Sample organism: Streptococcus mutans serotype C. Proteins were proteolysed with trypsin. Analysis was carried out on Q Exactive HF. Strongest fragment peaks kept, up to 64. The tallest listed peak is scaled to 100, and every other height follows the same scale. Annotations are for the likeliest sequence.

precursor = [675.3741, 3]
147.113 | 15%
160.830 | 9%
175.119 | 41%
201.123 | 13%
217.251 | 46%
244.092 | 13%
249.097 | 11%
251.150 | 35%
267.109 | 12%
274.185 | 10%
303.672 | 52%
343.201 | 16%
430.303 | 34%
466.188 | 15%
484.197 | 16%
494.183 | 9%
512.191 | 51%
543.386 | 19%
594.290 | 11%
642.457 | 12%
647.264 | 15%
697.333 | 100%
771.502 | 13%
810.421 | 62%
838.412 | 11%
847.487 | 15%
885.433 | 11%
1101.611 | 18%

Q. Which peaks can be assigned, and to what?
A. y1 +K (147.113), y4 +GLI (430.303), y5 +L (543.386), y6 +V (642.457), y7 +E (771.502), y10 +SNE (1101.611), b2 +HL (251.150), b6 (697.333), b7 +I (810.421), internal LS (201.123), internal NE (244.092)

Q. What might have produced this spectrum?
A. {"HLVSMEILSNEEVLGLIK": "confident"}

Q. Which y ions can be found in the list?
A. y1, y4, y5, y6, y7 and y10.

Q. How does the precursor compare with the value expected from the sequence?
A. Compared with the calculated m/z (675.3747), the error amounts to -0.9 ppm.

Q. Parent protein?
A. Aspartate carbamoyltransferase catalytic subunit (pyrB, Q8DUP5), residues 12 to 29.